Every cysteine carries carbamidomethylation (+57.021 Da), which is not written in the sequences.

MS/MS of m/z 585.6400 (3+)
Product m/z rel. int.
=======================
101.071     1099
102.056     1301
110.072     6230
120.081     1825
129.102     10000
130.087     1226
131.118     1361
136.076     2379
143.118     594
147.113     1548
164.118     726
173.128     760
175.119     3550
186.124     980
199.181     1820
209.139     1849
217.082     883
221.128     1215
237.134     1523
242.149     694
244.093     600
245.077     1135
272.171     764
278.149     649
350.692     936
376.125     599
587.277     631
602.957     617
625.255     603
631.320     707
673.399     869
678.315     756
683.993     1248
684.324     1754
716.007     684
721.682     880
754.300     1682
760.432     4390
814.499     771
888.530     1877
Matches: {"HVDSEGEIKSGQLSLR": "strong"}
Calculated mass: 1753.8959 Da; Precursor error: +1.3 ppm; Explained intensity: 39%; Backbone bonds with an ion: 7 of 15; Species: Homo sapiens; Neutral mass: 1753.898 Da
Peak annotations: immonium Q = 101.07, immonium E = 102.06, immonium H = 110.07, y1 = 175.12, a2 = 209.14, b2 = 237.13, b6 = 625.26, y6 = 673.40, b7 = 754.30, y7 = 760.43, y8 = 888.53

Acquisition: organism=Homo sapiens. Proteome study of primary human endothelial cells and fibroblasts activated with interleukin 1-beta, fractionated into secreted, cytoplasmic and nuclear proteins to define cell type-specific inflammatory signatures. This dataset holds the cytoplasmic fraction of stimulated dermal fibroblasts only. Experimental condition: material: primary fibroblasts; treatment: interleukin 1-beta; extract: cytoplasmic fraction; method: Q Exactive, data-dependent, label-free. Digestion: trypsin. Peptides were fragmented with HCD.